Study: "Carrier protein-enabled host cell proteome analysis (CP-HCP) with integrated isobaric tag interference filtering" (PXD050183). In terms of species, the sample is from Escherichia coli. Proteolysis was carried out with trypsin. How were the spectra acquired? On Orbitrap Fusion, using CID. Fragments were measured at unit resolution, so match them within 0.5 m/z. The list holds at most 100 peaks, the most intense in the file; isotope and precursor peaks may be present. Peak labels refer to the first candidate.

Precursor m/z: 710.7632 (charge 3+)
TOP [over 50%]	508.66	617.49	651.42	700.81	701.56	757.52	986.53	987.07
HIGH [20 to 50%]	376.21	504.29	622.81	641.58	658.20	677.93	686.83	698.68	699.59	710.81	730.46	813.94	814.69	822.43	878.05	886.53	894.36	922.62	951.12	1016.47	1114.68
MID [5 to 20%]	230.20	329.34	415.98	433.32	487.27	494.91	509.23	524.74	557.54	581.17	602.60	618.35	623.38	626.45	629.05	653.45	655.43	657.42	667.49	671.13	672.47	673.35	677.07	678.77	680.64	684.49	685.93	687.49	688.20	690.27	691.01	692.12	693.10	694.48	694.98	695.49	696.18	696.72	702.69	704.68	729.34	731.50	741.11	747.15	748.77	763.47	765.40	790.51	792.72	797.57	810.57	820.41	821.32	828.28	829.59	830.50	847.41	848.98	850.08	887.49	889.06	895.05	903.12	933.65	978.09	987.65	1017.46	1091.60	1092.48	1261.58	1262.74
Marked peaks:
376.21  y1
504.29  y2
617.49  y3
730.46  y4
829.59  y5
886.53  y6
1114.68  y8
830.50  b3
1016.47  b5
508.66  b5++
700.81  b9++
757.52  b10++
813.94  b11++
878.05  b12++
487.27  y2-NH3
622.81  b7++ or y9++
618.35  y3 isotope
731.50  y4 isotope
1017.46  b5 isotope
First choice: [+229.1629]-NK[+229.1629]EGEPMGVIIQK[+229.1629] (very high)
Formula: C86[13C]12H167N20[15N]3O26S; Mass error: +8.9 ppm; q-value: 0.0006; Protein: Arginine--tRNA ligase (argS, Q8XCH2); Residues: 294-306; Precursor neutral mass: 2129.268 Da; Residues the ladder does not order: N1-E3, G4-E5, P6-M7